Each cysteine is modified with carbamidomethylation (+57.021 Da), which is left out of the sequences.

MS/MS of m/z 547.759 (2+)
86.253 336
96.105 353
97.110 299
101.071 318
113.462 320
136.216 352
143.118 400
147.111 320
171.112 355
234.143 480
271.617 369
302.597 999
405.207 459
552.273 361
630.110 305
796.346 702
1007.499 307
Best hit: VAQDEFGNSK (prob. 0.99)
Molecular formula: C46H71N13O18
Calculated mass: 1093.5040 Da
Protein's organism: Aspergillus brasiliensis
Observed mass: 1093.503 Da
Stretches of unproven order: V1-A2, D4-E5, G7-N8
Peak annotations: imm(Q) = 101.071, a2 = 143.118, y1 = 147.111, b2 = 171.112, y2 = 234.143, y4 = 405.207, y5 = 552.273, y7 = 796.346

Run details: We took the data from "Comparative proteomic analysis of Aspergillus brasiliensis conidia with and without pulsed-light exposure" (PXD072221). This sample is of Aspergillus brasiliensis CBS 101740 origin. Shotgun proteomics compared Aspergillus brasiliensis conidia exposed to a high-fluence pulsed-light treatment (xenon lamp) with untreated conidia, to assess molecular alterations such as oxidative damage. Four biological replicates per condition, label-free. Sample details: strain: CBS 101740; material: conidia; treatment: untreated control; dose: 0 J/cm2. The enzyme used for digestion was trypsin. The data come from Q Exactive HF.